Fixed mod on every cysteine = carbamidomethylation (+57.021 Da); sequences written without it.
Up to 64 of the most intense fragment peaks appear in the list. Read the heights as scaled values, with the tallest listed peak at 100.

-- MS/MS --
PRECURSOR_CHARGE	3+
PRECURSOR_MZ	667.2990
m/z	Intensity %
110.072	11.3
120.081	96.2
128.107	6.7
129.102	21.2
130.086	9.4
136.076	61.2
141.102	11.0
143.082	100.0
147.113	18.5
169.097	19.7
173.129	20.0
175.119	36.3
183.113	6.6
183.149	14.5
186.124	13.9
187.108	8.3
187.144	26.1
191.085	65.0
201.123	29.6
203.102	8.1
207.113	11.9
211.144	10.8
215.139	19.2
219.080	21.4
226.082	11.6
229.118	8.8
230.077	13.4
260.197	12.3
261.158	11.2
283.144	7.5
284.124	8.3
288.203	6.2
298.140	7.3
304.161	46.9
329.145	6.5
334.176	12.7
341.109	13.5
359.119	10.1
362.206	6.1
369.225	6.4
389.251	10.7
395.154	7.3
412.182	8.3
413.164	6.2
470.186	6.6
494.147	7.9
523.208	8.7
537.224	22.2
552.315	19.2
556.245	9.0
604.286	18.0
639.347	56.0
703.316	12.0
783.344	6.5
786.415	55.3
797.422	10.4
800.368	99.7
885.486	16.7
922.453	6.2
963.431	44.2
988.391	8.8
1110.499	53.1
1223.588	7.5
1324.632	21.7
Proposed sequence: SMENDVTIFYPFHDER
Posterior probability: 0.99
Mods: none
Chemical formula: C89H126N22O29S
Calculated monoisotopic mass: 1998.8782 Da
Cleavages seen: 10 of 15
Source protein: Uncharacterized protein LOC118273307 isoform X1 (LOC118273307, A0A9R0EC85)
Species: Spodoptera frugiperda
Precursor neutral mass: 1998.875 Da
Order not fixed by the main ion series: S1-M2, E3-V6, H13-D14
Peak assignments:
immonium H 110.072
immonium F 120.081
immonium Y 136.076
internal VT-CO 173.129
y1 175.119
internal VT-H2O 183.113
internal TI-CO 187.144
a2 191.085
internal VT 201.123
internal TI 215.139
b2 219.080
internal ND 230.077
internal IF 261.158
y2 304.161
internal NDV 329.145
internal END-H2O 341.109
internal END 359.119
internal TIF 362.206
y4 556.245
y5 703.316
y6-NH3 783.344
y6 800.368
y7 963.431
y8 1110.499
y9 1223.588
y10 1324.632

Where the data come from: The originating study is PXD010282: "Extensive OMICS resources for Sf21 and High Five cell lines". Species listed for the study: Spodoptera frugiperda and Trichoplusia ni. The protease used was trypsin. Multiply charged fragments may be listed at their singly charged m/z, since the data were charge-deconvoluted.